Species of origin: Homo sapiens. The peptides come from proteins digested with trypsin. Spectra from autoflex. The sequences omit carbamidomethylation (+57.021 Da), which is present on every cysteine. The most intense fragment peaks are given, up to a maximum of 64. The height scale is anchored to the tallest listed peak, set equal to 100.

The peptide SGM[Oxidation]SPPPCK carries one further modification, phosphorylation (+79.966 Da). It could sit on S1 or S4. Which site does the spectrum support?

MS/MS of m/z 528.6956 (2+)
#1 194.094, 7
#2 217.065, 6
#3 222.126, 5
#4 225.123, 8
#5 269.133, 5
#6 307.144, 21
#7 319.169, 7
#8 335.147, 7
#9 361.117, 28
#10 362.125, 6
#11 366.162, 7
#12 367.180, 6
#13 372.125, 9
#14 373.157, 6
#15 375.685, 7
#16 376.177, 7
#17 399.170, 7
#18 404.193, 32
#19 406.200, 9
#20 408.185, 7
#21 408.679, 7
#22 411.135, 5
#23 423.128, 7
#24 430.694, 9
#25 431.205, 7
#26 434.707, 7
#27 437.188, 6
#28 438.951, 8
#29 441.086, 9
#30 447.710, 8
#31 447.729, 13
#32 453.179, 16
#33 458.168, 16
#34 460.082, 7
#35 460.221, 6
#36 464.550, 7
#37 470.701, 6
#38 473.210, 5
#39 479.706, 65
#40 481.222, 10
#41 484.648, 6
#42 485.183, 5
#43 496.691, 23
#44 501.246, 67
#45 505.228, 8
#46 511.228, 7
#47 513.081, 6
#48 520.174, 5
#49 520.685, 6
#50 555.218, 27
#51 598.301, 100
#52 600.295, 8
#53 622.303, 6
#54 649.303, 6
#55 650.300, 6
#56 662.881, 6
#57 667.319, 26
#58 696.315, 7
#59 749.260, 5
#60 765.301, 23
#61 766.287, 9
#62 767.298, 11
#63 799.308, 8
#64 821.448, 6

Site: S4. Peptide: SGM[Oxidation]S[Phospho]PPPCK. A fit to y(8)^2+ at 485.183 and y(6) at 765.301 is obtained with S4 and not with S1.

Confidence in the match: almost certain, 99%
What each peak is:
307.144  y(2)
361.117  b(4)-H3PO4
404.193  y(3)
441.086  b(4)-H2O
453.179  y(8)-CH4SO^2+
458.168  b(5)-H3PO4
479.706  prec-H3PO4^2+
485.183  y(8)^2+
501.246  y(4)
555.218  b(6)-H3PO4
598.301  y(5)
667.319  y(6)-H3PO4
765.301  y(6)